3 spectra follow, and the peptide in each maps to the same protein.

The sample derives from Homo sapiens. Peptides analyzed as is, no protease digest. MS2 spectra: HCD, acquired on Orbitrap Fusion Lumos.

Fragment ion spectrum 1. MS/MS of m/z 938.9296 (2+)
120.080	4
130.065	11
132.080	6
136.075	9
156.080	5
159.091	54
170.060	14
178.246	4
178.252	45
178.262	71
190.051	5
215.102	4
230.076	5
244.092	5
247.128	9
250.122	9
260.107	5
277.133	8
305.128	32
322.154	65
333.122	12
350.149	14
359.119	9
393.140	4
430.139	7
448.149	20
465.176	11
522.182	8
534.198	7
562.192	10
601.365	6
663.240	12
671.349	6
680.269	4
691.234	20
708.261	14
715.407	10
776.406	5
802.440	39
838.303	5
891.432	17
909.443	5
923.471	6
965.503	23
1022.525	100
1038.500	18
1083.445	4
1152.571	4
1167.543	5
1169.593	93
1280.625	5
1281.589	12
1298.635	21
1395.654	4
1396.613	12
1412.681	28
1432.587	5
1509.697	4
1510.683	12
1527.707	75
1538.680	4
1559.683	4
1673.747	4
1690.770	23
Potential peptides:
1. WYDNEFGYSNRVVDL, probability 99%
Fragment matches:
120.080: F immonium
136.075: Y immonium
159.091: W immonium
215.102: int VD
230.076: int DN
244.092: int NE
247.128: y2
322.154: a2
350.149: b2
359.119: int DNE
393.140: int YDN
465.176: b3
522.182: int YDNE
562.192: b4-NH3
601.365: y5
680.269: a5
691.234: b5-NH3
708.261: b5
715.407: y6
802.440: y7
838.303: b6-NH3
965.503: y8
1022.525: y9
1152.571: y10-NH3
1169.593: y10
1280.625: y11-H2O
1298.635: y11
1395.654: y12-NH3
1412.681: y12
1432.587: b11
1509.697: y13-H2O
1510.683: y13-NH3
1527.707: y13
1673.747: y14-NH3
1690.770: y14

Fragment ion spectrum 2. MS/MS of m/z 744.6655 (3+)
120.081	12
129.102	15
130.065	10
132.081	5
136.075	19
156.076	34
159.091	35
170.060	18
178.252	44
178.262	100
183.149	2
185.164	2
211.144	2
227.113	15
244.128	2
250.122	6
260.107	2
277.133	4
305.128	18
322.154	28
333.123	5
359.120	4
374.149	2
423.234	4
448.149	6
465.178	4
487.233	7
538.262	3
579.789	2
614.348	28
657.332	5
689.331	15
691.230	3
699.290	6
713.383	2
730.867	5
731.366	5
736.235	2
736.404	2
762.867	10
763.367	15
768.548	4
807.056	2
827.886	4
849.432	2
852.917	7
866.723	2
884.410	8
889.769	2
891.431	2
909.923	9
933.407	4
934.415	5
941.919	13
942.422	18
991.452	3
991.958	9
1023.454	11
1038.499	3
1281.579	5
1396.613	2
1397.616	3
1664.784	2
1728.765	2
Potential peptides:
1. WYDNEFGYSNRVVDLM[Oxidation]AH, probability 99%
Fragment matches:
120.081: F immonium
136.075: Y immonium
156.076: y1
159.091: W immonium
227.113: y2
322.154: a2
359.120: int DNE
374.149: y3
423.234: y4-CH4SO
465.178: b3
487.233: y4
538.262: y5-CH4SO
657.332: y12-CH4SO++
689.331: y12++
691.230: b5-NH3
730.867: y13-CH4SO++
731.366: y13-CH4SO++ M+1
736.404: y7-CH4SO
762.867: y13++
763.367: y13++ M+1
884.410: y15++
909.923: y16-CH4SO++
933.407: y16-NH3++
941.919: y16++
942.422: y16++ M+1
991.452: y17-CH4SO++
1023.454: y17++

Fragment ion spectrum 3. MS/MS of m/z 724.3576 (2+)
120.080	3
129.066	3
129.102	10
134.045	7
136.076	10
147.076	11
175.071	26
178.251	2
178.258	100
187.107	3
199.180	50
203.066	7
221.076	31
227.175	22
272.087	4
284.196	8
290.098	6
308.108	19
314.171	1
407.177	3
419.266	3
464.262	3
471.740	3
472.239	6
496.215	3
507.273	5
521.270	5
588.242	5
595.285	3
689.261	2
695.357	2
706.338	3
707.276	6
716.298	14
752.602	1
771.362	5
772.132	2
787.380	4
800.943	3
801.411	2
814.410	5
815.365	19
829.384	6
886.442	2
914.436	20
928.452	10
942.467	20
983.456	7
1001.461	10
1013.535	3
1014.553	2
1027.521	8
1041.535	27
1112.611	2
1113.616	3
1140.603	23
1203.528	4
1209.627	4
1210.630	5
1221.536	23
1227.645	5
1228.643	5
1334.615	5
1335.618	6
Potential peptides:
1. ILGYTEHQVVSSD, probability 99%
Fragment matches:
134.045: y1
136.076: Y immonium
147.076: int SS-CO
175.071: int SS
187.107: int VS
199.180: a2
203.066: y2-H2O
221.076: y2
227.175: b2
284.196: b3
290.098: y3-H2O
308.108: y3
407.177: y4
464.262: int HQVV
471.740: b8++
496.215: int TEHQ
521.270: b9++
771.362: y7
814.410: b7
942.467: b8
1001.461: y9
1013.535: a9
1041.535: b9
1112.611: a10
1140.603: b10
1203.528: y11-H2O
1209.627: b11-H2O
1210.630: b11-H2O M+1
1221.536: y11
1227.645: b11
1228.643: b11 M+1
1334.615: y12
1335.618: y12 M+1

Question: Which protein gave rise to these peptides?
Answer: Glyceraldehyde-3-phosphate dehydrogenase (GAPDH, P04406).

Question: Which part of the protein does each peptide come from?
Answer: ILGYTEHQVVSSD (273-285), WYDNEFGYSNRVVDL (313-327), WYDNEFGYSNRVVDLMAH (313-330).

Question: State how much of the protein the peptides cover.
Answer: The coverage comes to 31 of 335 residues, or 9%.